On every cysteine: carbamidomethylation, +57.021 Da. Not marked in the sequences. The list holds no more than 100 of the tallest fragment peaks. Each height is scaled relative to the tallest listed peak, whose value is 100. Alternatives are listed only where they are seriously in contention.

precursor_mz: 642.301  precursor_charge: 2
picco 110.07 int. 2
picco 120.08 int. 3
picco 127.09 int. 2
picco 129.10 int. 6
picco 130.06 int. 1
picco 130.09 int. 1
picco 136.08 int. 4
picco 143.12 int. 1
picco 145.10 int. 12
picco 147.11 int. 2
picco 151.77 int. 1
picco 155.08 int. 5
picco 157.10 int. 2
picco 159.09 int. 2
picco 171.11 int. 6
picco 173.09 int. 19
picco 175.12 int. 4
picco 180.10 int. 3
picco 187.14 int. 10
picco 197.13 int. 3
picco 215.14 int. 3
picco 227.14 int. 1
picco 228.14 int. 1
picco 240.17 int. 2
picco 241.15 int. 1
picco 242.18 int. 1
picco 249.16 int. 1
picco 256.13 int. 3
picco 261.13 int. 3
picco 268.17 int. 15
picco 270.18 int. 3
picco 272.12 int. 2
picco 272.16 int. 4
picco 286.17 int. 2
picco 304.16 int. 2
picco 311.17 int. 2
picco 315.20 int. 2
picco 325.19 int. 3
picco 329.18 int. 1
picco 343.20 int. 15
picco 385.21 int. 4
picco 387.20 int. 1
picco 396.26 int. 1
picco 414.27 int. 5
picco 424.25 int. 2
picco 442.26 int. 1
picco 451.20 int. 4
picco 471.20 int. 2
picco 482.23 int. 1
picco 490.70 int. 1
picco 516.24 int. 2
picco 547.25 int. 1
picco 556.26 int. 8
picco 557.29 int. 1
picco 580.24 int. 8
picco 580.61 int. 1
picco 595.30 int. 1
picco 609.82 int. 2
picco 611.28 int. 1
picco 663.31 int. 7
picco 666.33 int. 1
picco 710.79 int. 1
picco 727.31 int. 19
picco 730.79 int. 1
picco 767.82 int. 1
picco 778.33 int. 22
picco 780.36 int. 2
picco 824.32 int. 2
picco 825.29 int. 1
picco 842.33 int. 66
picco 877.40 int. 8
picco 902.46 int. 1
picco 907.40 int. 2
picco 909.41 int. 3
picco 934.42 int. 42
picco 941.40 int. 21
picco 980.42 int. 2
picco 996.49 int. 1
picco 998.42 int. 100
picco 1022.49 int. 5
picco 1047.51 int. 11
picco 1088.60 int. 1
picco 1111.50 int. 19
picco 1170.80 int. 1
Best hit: ATIGVDFEM[+15.9949]ER, probability 0.99
Calculated monoisotopic mass: 1282.5864 Da
Protein: Ras-related protein Rab-34 (RAB34, Q9BZG1)
Measured neutral mass: 1282.587 Da
Identified fragments: 120.08 F immonium, 129.10 internal GV-CO, 143.12 internal IG-CO, 145.10 a2, 155.08 b2-H2O, 157.10 internal GV, 171.11 internal IG, 173.09 b2, 175.12 y1, 187.14 internal TI-CO, 197.13 internal TI-H2O, 215.14 internal TI, 268.17 b3-H2O, 270.18 internal IGV, 272.12 internal GVD, 272.16 internal TIG, 286.17 b3, 304.16 y2, 315.20 a4, 325.19 b4-H2O, 343.20 b4, 385.21 internal IGVD, 387.20 y3-CH4SO, 414.27 a5, 424.25 b5-H2O, 442.26 b5, 451.20 y3, 471.20 y7^2, 490.70 y8-H2O^2, 516.24 y4-CH4SO, 547.25 y9-H2O^2, 556.26 y9^2, 557.29 b6, 580.24 y4, 663.31 y5-CH4SO, 727.31 y5, 778.33 y6-CH4SO, 824.32 y6-H2O, 842.33 y6, 877.40 y7-CH4SO, 934.42 y8-CH4SO, 941.40 y7, 998.42 y8, 1047.51 y9-CH4SO, 1111.50 y9

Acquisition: This one is from Homo sapiens. Protease used: trypsin. The spectra were recorded with HCD fragmentation.